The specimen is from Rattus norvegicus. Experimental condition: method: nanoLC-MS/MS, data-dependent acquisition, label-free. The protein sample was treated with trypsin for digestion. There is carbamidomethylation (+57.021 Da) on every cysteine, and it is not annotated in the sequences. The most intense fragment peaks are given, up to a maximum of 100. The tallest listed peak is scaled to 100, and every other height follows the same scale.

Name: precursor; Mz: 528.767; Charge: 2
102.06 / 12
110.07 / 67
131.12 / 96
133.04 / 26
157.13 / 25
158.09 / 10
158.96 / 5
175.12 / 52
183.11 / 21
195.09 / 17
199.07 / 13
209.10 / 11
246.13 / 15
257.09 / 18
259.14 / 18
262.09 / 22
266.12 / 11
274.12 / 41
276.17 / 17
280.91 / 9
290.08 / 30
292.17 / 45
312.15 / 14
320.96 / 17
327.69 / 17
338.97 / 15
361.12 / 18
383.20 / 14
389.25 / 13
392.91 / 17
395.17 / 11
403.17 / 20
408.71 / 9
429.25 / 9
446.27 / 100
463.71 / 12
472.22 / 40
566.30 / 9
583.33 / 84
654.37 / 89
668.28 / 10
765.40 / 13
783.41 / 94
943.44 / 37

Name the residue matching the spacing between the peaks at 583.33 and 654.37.
Delta = 71.04; match: alanine (A) (residue mass 71.04).

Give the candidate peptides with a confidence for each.
LCEAHGITR
Confidence in the match: 99%

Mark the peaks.
446.27 is y4 | 783.41 is y7 | 654.37 is y6 | 583.33 is y5 | 110.07 is immonium H | 175.12 is y1 | 292.17 is y5++ | 274.12 is b2 | 472.22 is y8++ | 943.44 is y8 | 290.08 is internal CE | 133.04 is immonium C(cam) | 262.09 is internal CE-CO | 403.17 is b3 | 361.12 is internal CEA | 259.14 is y2-NH3 | 276.17 is y2 | 195.09 is internal HG | 327.69 is y6++ | 246.13 is a2 | 383.20 is y7-H2O++ | 389.25 is y3 | 765.40 is y7-H2O | 102.06 is immonium E | 463.71 is y8-NH3++ | 395.17 is internal EAHG | 266.12 is internal AHG | 209.10 is internal AH | 158.09 is y1-NH3 | 668.28 is b6 | 566.30 is y5-NH3 | 429.25 is y4-NH3